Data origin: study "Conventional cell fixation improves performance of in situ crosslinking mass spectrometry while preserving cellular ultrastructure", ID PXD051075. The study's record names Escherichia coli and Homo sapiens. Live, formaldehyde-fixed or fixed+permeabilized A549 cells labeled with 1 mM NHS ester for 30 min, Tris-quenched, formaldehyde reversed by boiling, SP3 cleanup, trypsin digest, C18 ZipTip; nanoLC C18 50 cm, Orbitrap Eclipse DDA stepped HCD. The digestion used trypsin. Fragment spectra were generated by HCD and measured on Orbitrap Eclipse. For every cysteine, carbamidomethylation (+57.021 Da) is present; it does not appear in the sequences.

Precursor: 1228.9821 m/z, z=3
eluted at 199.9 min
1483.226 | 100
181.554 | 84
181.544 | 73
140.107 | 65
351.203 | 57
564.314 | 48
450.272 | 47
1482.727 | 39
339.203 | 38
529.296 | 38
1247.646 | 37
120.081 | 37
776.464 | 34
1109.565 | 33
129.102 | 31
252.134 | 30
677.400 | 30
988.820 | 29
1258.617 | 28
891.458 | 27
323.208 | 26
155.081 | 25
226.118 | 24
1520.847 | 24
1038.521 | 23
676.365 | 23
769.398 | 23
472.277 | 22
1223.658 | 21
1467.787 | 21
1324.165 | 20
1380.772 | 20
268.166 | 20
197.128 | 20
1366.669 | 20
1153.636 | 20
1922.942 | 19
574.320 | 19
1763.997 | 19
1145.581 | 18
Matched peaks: 472.28 [y4]; 529.30 [y5]; 676.37 [y6]; 891.46 [y8]; 1038.52 [y9]; 1109.57 [y10]; 1366.67 [y12]; 1922.94 [y17]; 769.40 [b8]; 1153.64 [b11]; 1380.77 [b13]; 1467.79 [b14]; 129.10 [y1-H2O]; 120.08 [imm F]
Peptide: FATHGAALTVK(prop)NLSPVVSNELLEQAFSQFGPVEK - tentative, 40%